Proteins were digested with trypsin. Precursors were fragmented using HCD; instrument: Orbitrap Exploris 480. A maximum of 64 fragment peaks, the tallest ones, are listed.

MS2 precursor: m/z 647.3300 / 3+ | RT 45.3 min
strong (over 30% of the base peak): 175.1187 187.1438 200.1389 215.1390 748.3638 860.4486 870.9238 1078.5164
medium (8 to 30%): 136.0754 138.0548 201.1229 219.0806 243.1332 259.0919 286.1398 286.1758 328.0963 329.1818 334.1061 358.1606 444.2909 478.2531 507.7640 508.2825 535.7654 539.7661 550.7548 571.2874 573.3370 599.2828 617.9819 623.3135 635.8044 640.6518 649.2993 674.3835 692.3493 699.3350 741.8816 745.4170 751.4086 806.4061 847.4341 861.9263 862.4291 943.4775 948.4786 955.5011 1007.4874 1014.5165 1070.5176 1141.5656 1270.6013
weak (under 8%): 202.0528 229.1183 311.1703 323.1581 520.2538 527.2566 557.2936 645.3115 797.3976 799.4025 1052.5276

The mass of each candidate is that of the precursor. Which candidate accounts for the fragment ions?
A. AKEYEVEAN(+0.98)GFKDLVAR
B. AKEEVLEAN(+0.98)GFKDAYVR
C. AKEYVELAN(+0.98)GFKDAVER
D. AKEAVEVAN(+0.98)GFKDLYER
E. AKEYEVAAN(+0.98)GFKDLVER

Choice B (AKEEVLEAN(+0.98)GFKDAYVR).

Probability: 0.99
Ion assignments:
215.1390  internal LE-CO
175.1187  y1
870.9238  y15++
200.1389  b2
692.3493  y12++
1141.5656  y10
806.4061  y14++
508.2825  y4
571.2874  y10++
741.8816  y13++
623.3135  y5
478.2531  y8++
259.0919  internal EE
1070.5176  y9
535.7654  y9++
955.5011  y8
635.8044  y11++
243.1332  internal LE
358.1606  internal EEV
1270.6013  y11
329.1818  b3
861.9263  y15-H2O++
201.1229  internal EV-CO
751.4086  y6
136.0754  Imm-Y
797.3976  y14-H2O++
557.2936  b5
1052.5276  y9-H2O
229.1183  internal EV
527.2566  y9-NH3++
311.1703  b3-H2O